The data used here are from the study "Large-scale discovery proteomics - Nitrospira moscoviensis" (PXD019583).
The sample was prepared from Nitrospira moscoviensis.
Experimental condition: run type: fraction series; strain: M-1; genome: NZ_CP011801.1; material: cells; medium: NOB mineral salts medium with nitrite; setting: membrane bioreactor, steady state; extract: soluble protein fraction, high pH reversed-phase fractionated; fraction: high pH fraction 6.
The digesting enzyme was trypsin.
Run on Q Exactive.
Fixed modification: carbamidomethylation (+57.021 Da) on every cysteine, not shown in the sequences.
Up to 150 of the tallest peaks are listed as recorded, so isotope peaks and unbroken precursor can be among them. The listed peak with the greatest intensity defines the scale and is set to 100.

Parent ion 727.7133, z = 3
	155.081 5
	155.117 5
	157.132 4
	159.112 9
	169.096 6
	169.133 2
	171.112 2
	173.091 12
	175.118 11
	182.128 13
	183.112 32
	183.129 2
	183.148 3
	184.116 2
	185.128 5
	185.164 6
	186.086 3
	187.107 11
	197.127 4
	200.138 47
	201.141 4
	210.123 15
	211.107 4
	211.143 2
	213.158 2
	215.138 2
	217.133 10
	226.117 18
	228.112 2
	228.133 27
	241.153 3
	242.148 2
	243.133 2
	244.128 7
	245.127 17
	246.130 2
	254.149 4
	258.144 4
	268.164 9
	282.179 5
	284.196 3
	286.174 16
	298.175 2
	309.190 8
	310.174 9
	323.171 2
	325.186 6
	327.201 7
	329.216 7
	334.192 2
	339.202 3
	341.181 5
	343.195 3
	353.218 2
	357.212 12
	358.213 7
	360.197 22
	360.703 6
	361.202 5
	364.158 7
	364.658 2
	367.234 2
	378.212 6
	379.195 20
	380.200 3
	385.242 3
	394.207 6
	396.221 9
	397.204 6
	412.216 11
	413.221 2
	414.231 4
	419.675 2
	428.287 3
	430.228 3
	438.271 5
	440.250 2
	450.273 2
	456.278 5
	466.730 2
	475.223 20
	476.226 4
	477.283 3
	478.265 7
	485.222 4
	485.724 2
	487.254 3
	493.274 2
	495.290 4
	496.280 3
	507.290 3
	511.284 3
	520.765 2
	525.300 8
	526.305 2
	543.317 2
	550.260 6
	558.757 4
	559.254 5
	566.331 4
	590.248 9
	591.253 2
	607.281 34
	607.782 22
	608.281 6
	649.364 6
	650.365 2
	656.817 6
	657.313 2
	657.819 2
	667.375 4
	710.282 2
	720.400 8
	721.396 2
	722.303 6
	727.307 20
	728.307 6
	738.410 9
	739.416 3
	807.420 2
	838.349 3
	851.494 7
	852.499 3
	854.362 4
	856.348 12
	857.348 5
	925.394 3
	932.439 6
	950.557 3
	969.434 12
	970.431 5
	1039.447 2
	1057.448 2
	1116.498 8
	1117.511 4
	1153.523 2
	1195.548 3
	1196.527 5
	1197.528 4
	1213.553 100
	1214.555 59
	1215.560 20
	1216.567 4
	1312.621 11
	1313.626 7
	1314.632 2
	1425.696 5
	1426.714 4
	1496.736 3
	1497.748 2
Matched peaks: y1 (175.118); y3 (360.197); y4 (475.223); y5 (590.248); y6^2 (364.158); y7 (856.348); y8 (969.434); y8^2 (485.222); y9 (1116.498); y9^2 (558.757); y10 (1213.553); y10^2 (607.281); y11 (1312.621); y11^2 (656.817); y12 (1425.696); y13 (1496.736); b2 (228.133); b3 (327.201); b4 (414.231); y6-NH3 (710.282); y7-H2O^2 (419.675); y10-H2O (1195.548); y10-NH3 (1196.527); b2-H2O (210.123); b2-NH3 (211.107); b3-H2O (309.190); b3-NH3 (310.174); b4-H2O (396.221); b4-NH3 (397.204); b5-H2O (495.290); b5-NH3 (496.280); b6-H2O (566.331); b7-H2O (667.375); b8-H2O (738.410); b9-H2O (851.494); b10-H2O (950.557); a2 (200.138); int(AT-H2O) (155.081); int(AL-CO) (157.132); int(VS-CO) (159.112); int(VS-H2O) (169.096); int(VP-CO) (169.133); int(VA) (171.112); int(AT) (173.091); int(AL) (185.128); int(LV-CO) (185.164); int(AN) (186.086); int(VS) (187.107); int(VP) (197.127); int(LV) (213.158); int(LE-CO) (215.138); int(PF-CO) (217.133); int(ATA-H2O) (226.117); int(LE) (243.133); int(ATA) (244.128); int(PF) (245.127); int(SVA) (258.144); int(VVS-H2O) (268.164); int(ALV) (284.196); int(VVS) (286.174); int(VATA) (343.195); int(VSVA) (357.212); int(PFL) (358.213); int(VVSV) (385.242); int(PFLE) (487.254); a2 M+1 (201.141); int(PF) M+1 (246.130); y3 M+1 (361.202); y6^2 M+1 (364.658); y4 M+1 (476.226); y8^2 M+1 (485.724); y9^2 M+1 (559.254); y5 M+1 (591.253); y10^2 M+1 (607.782); y10^2 M+2 (608.281); y11^2 M+1 (657.313); y11^2 M+2 (657.819); b8-H2O M+1 (739.416); b9-H2O M+1 (852.499); y7 M+1 (857.348); y8 M+1 (970.431); y10-NH3 M+1 (1197.528); y10 M+1 (1214.555); y10 M+2 (1215.560); y10 M+3 (1216.567); y11 M+1 (1313.626); y11 M+2 (1314.632); y13 M+1 (1497.748)
Match: QVVSVATALVPFLEHDDANR, confident, 99%
Calculated mass: 2180.1226 Da
Mass error: -2.1 ppm
Bond coverage: 15 of 19
Species: Nitrospira moscoviensis
Precursor neutral mass: 2180.118 Da